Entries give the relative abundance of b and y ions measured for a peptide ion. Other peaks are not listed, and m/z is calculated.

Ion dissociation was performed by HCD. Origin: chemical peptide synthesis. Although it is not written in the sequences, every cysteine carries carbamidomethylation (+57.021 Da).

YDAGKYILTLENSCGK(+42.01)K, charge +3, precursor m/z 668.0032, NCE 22
147.113  22 "y1",
279.098  27 "b2",
317.218  3 "y2",
368.176  14 "y6^2",
374.240  14 "y3",
406.203  3 "b7^2",
432.698  14 "y7^2",
462.745  14 "b8^2",
489.240  30 "y8^2",
513.269  38 "b9^2",
534.270  23 "y4",
535.251  4 "b5",
539.763  25 "y9^2",
569.811  21 "b10^2",
596.306  13 "y10^2",
621.302  47 "y5",
634.332  34 "b11^2",
691.354  14 "b12^2",
698.314  4 "b6",
734.870  19 "b13^2",
735.345  100 "y6",
811.398  31 "b7",
826.937  14 "y14^2",
862.456  58 "y15^2",
864.388  98 "y7",
919.969  24 "y16^2",
924.483  35 "b8",
928.448  21 "b16^2",
977.472  32 "y8",
1025.530  47 "b9",
1078.520  26 "y9",
1138.614  13 "b10",
1267.657  8 "b11"

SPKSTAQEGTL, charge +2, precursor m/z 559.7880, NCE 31
132.102  58 "y1",
185.092  24 "b2",
233.150  69 "y2",
290.171  11 "y3",
313.187  30 "b3",
350.685  32 "b7^2",
400.219  17 "b4",
415.206  24 "b8^2",
419.214  6 "y4",
443.717  18 "b9^2",
494.241  28 "b10^2",
501.267  16 "b5",
516.272  12 "y10^2",
572.304  69 "b6",
700.362  100 "b7",
829.405  65 "b8",
886.427  68 "b9",
934.484  8 "y9",
987.474  33 "b10"

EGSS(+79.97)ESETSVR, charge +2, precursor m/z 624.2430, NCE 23
175.119  34 "y1",
187.071  5 "b2",
274.103  5 "b3",
274.187  15 "y2",
361.219  45 "y3",
441.102  4 "b4",
462.267  64 "y4",
531.211  15 "y9^2",
559.722  10 "y10^2",
570.144  8 "b5",
591.310  44 "y5",
657.176  5 "b6",
678.342  100 "y6",
786.219  6 "b7",
807.384  14 "y7",
974.383  11 "y8",
1073.367  3 "b10"

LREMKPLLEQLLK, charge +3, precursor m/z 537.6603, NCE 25
147.113  33 "y1",
260.197  11 "y2",
270.192  2 "b2",
329.689  11 "b5^2",
373.281  2 "y3",
378.215  21 "b6^2",
399.235  8 "b3",
434.757  41 "b7^2",
477.305  100 "y8^2",
491.299  17 "b8^2",
501.340  7 "y4",
530.276  30 "b4",
541.353  3 "y9^2",
555.821  12 "b9^2",
606.873  5 "y10^2",
619.850  19 "b10^2",
630.382  23 "y5",
658.370  70 "b5",
671.394  2 "y11^2",
676.392  47 "b11^2",
732.934  36 "b12^2",
743.466  41 "y6",
856.550  15 "y7",
953.603  23 "y8",
981.591  2 "b8"

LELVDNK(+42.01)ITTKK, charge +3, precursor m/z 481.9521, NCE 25
147.113  2 "y1",
243.134  25 "b2",
356.218  2 "b3",
376.255  1 "y3",
437.771  3 "y7^2",
477.303  5 "y4",
495.285  9 "y8^2",
544.819  21 "y9^2",
570.313  1 "b5",
590.387  3 "y5",
601.361  100 "y10^2",
665.882  36 "y11^2",
874.536  1 "y7",
989.563  8 "y8",
1088.631  1 "y9"

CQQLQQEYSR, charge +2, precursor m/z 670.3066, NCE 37
175.119  34 "y1",
262.151  27 "y2",
289.096  76 "b2",
417.155  56 "b3",
425.214  44 "y3",
530.239  8 "b4",
554.257  37 "y4",
682.315  63 "y5",
810.374  88 "y6",
923.458  100 "y7",
1051.517  90 "y8"

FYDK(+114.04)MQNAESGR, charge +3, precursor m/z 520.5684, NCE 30
175.119  11 "y1",
232.140  14 "y2",
311.139  18 "b2",
319.172  67 "y3",
400.176  6 "b5^2",
426.166  12 "b3",
446.701  3 "y8^2",
448.215  100 "y4",
464.205  5 "b6^2",
519.252  84 "y5",
567.770  17 "y9^2",
625.283  29 "y10^2",
633.295  97 "y6",
668.304  9 "b4",
706.815  15 "y11^2",
761.354  38 "y7",
799.344  17 "b5",
892.394  38 "y8",
927.403  10 "b6"

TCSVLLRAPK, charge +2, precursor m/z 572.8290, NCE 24
147.113  20 "y1",
244.166  34 "y2",
262.086  68 "b2",
315.203  17 "y3",
349.118  22 "b3",
442.290  6 "y8^2",
448.186  15 "b4",
471.304  30 "y4",
522.305  22 "y9^2",
561.270  9 "b5",
584.388  42 "y5",
674.354  6 "b6",
697.472  57 "y6",
796.540  26 "y7",
830.455  15 "b7",
883.572  100 "y8",
901.492  37 "b8"

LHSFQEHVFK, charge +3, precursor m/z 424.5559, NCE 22
147.113  7 "y1",
251.150  45 "b2",
265.658  5 "y4^2",
294.181  7 "y2",
338.182  2 "b3",
393.250  8 "y3",
394.208  3 "y6^2",
440.209  12 "b7^2",
467.743  9 "y7^2",
485.251  2 "b4",
489.743  14 "b8^2",
511.259  100 "y8^2",
530.309  8 "y4",
563.277  11 "b9^2",
579.788  33 "y9^2",
613.309  3 "b5",
659.351  7 "y5",
742.352  3 "b6",
787.410  10 "y6"

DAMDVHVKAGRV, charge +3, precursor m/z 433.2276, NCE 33
118.086  3 "y1",
187.071  26 "b2",
315.208  2 "y6^2",
318.112  3 "b3",
331.209  8 "y3",
383.738  79 "y7^2",
402.246  34 "y4",
433.272  37 "y8^2",
490.785  44 "y9^2",
530.341  100 "y5",
556.306  52 "y10^2",
591.824  4 "y11^2",
629.409  73 "y6",
766.468  25 "y7",
865.537  3 "y8",
980.564  5 "y9"

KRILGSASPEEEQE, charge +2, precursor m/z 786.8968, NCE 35
148.060  35 "y1",
276.119  41 "y2",
285.203  12 "b2",
398.287  5 "b3",
405.162  7 "y3",
407.251  9 "b8^2",
455.777  12 "b9^2",
511.371  22 "b4",
520.298  32 "b10^2",
568.393  16 "b5",
584.820  47 "b11^2",
649.341  41 "b12^2",
655.425  11 "b6",
713.370  21 "b13^2",
726.462  39 "b7",
760.300  32 "y6",
813.494  100 "b8",
1039.589  61 "b10",
1168.632  71 "b11",
1297.675  46 "b12"